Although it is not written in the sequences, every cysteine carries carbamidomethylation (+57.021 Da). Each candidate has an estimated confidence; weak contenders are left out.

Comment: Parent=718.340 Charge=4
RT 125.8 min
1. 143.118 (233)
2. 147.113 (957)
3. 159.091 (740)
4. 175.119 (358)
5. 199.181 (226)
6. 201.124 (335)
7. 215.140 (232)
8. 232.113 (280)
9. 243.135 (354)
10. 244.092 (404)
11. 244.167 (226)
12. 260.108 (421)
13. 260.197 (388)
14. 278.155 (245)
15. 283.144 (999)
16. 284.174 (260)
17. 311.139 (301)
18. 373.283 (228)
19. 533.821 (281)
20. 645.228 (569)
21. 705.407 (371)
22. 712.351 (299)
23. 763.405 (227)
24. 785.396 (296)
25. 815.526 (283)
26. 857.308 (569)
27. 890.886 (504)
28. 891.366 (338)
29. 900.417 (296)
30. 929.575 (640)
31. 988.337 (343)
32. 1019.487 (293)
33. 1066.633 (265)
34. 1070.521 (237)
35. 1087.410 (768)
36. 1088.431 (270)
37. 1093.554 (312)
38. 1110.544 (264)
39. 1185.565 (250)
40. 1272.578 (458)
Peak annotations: y1 (147.113); y2 (278.155); y6 (763.405); y9 (1093.554); b2 (260.108); a2 (232.113); Imm-W (159.091)
Call: VCCDYSLHVAVTWWSDKVKEEMK
How sure: possible, 60%
Lower-ranked matches: something unlisted, possible, 40%
Measured neutral mass: 2869.331 Da

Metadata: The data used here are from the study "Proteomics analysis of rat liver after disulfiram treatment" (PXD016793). Biological source: Rattus norvegicus. Conditions of this sample: strain: Sprague-Dawley; material: liver; treatment: disulfiram; dose: 100 mg/kg body weight; medium: standard diet; time: 12 weeks. Digest: trypsin. How were the spectra acquired? On Q Exactive, using HCD.